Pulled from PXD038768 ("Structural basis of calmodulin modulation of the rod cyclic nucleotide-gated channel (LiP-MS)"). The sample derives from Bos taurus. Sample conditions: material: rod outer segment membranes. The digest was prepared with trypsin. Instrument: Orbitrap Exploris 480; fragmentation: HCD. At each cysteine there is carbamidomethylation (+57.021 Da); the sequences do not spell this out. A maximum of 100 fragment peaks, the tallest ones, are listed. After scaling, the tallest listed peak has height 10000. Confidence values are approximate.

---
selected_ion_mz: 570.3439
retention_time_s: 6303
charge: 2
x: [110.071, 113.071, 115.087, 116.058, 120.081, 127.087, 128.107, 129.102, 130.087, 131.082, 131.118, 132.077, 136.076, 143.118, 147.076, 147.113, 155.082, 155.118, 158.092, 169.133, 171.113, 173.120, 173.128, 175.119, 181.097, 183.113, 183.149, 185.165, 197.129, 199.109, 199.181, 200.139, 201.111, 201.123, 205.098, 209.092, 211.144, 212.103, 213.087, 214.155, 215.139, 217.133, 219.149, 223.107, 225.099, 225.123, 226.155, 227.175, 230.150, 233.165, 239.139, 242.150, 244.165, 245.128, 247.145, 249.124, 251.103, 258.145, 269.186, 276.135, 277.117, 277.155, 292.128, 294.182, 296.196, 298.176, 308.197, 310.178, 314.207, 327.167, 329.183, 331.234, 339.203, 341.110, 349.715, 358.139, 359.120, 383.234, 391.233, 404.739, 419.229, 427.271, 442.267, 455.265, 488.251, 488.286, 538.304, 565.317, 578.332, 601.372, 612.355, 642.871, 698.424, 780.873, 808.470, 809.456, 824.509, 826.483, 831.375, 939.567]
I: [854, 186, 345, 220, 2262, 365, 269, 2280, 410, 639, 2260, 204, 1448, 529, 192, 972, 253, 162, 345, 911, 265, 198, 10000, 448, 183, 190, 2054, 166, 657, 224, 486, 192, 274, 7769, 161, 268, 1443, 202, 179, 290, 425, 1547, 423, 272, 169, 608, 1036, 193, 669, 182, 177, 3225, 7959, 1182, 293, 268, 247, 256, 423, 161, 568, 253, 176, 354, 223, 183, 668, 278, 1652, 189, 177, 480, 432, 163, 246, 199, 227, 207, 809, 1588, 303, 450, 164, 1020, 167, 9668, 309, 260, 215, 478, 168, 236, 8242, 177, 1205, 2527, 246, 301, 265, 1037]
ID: SLLQPIPFPK
Estimated confidence: secure, 99%
PTMs: none | Calculated mass: 1138.6750 Da | Precursor error: -1.6 ppm | Intensity explained: 73% | Bond coverage: 8 of 9 | Species: Bos taurus | Residues whose order the peaks leave open: S1-L2
What each peak is: 120.081 = Imm-F, 129.102 = y1-H2O, 130.087 = y1-NH3, 147.113 = y1, 173.128 = a2, 183.113 = b2-H2O, 183.149 = internal PI-CO, 199.181 = internal LL-CO, 201.123 = b2, 211.144 = internal PI, 214.155 = internal LQ-CO, 217.133 = internal PF-CO, 226.155 = y2-H2O, 227.175 = internal LL, 242.150 = internal LQ, 244.165 = y2, 245.128 = internal PF, 296.196 = b3-H2O, 308.197 = internal PIP, 314.207 = b3, 339.203 = internal LQP, 349.715 = y6^2+, 391.233 = y3, 442.267 = b4, 455.265 = internal PIPF, 488.286 = y4, 601.372 = y5, 698.424 = y6, 809.456 = y7-NH3, 826.483 = y7, 939.567 = y8